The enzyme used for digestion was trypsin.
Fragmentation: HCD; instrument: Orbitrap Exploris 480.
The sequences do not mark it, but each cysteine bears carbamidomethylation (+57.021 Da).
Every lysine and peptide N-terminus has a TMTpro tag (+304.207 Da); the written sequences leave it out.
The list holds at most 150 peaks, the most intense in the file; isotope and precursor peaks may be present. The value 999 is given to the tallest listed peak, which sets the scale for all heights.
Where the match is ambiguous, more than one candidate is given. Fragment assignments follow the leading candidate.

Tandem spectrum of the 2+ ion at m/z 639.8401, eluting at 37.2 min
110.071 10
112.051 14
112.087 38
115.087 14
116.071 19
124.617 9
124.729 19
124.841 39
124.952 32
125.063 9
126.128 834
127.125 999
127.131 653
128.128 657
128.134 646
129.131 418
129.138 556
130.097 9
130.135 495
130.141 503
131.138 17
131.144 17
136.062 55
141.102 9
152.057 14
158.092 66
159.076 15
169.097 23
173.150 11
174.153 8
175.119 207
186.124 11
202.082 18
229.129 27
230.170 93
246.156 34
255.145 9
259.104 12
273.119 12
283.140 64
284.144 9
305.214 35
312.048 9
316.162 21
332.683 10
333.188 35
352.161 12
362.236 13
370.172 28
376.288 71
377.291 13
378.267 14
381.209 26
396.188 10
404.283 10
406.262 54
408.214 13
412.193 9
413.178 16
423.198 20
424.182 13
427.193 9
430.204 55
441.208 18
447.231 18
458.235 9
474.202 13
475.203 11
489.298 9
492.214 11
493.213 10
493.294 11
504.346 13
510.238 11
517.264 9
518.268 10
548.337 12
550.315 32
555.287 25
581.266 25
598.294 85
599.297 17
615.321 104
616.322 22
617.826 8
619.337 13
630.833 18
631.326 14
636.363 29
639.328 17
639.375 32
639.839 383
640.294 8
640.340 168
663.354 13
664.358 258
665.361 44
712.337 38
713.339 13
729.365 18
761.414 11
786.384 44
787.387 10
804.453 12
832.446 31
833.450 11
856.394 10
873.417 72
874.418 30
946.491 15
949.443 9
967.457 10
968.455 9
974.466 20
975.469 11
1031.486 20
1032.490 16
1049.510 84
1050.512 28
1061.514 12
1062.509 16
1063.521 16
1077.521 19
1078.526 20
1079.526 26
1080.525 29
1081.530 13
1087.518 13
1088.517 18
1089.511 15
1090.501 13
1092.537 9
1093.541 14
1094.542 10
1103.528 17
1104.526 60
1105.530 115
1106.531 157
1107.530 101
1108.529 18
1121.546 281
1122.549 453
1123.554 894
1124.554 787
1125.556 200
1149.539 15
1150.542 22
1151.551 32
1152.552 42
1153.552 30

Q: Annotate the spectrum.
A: 175.119: y1+ +R, 246.156: y2+ +A, 333.188: y3+ +S, 447.231: y4+ +N, 518.268: y5+ +A, 615.321: y6+ +P, 729.365: y7+ +N, 786.384: y8+ +G, 873.417: y9+ +S, 406.262: b1+ +T, 493.294: b2+ +S, 550.315: b3+ +G, 664.358: b4+ +N, 761.414: b5+ +P, 832.446: b6+ +A, 946.491: b7+ +N, 158.092: y1-NH3+, 229.129: y2-NH3+, 316.162: y3-NH3+, 430.204: y4-NH3+, 598.294: y6-NH3+, 712.337: y7-NH3+, 856.394: y9-NH3+, 378.267: a1+, 636.363: a4+, 804.453: a6+, 630.833: precursor-H2O++, 631.326: precursor-NH3++, 639.839: precursor++, 259.104: int(SGN), 273.119: int(ANS), 283.140: int(NPA), 370.172: int(PANS), 441.208: int(PANSA), 112.087: R-NH3 immonium, 305.214: intact tag, 126.128: reporter, 127.125: reporter, 127.131: reporter, 128.128: reporter, 128.134: reporter, 129.131: reporter, 129.138: reporter, 130.135: reporter, 130.141: reporter, 131.138: reporter, 131.144: reporter, 284.144: int(NPA) isotope, 599.297: y6-NH3+ isotope, 616.322: y6+ isotope, 640.340: precursor++ isotope, 665.361: b4+ isotope, 713.339: y7-NH3+ isotope, 787.387: y8+ isotope, 833.450: b6+ isotope, 874.418: y9+ isotope

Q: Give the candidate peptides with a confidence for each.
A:
1. TSGNPANSAR (confidence 99%)